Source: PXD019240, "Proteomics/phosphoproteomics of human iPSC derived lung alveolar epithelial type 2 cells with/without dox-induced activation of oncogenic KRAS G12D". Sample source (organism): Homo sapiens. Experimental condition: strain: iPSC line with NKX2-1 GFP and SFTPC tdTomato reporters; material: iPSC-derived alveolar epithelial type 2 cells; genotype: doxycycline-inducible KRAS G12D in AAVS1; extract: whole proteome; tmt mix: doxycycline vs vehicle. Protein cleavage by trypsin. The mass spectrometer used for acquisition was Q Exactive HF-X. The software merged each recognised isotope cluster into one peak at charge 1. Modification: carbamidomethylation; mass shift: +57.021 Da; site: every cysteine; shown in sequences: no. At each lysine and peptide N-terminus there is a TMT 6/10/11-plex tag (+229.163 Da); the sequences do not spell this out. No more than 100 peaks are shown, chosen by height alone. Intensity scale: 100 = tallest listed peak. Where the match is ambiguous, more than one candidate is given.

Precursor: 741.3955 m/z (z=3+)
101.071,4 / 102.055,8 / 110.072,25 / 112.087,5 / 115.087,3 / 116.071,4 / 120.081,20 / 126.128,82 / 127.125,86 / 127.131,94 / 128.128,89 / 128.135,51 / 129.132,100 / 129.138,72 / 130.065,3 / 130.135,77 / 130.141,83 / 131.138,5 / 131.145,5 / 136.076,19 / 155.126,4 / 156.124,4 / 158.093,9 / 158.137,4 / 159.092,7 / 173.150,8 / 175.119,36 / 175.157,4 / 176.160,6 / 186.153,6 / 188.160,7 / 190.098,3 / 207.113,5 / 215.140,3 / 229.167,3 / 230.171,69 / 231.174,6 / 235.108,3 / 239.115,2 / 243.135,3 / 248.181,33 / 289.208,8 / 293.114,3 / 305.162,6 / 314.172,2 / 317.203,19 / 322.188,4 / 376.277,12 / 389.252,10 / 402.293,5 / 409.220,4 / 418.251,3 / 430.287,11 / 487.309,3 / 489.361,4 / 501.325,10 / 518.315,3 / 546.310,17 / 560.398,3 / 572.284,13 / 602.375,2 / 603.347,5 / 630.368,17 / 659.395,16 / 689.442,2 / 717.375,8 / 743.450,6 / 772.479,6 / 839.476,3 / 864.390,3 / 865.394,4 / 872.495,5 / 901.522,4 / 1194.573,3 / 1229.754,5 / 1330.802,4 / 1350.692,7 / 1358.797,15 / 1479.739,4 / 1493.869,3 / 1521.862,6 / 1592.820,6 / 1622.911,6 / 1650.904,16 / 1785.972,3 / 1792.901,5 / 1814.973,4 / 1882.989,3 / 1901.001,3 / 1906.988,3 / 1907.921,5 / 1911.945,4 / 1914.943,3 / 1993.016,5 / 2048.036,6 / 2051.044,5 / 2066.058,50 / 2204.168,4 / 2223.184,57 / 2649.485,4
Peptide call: SLAEIEKEYEYSFR
ID confidence: 99%
Mods: only the fixed ones
Calculated monoisotopic mass: 2221.1672 Da
Error: -1.2 ppm
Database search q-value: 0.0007
Protein's organism: Homo sapiens
Order taken from the database: none
Interpreted peaks: immonium E 102.055, immonium R-NH3 112.087, immonium F 120.081, reporter ion 126.128, reporter ion 127.125, reporter ion 127.131, reporter ion 128.128, reporter ion 128.135, reporter ion 129.132, reporter ion 129.138, reporter ion 130.135, reporter ion 130.141, reporter ion 131.138, reporter ion 131.145, immonium Y 136.076, y(1)-NH3 158.093, y(1) 175.119, cleaved tag 230.171, cleaved tag isotope 231.174, a(1) 289.208, y(2)-NH3 305.162, internal LAE 314.172, b(1) 317.203, y(2) 322.188, a(2) 402.293, y(3) 409.220, b(2) 430.287, b(3) 501.325, y(4) 572.284, a(4) 602.375, b(4) 630.368, b(5) 743.450, y(6) 864.390, b(6) 872.495, b(7) 1229.754, a(8) 1330.802, y(8) 1350.692, b(8) 1358.797, y(9) 1479.739, a(9) 1493.869, b(9) 1521.862, y(10) 1592.820, a(10) 1622.911, b(10) 1650.904, y(12) 1792.901, b(12)-H2O 1882.989, b(12) 1901.001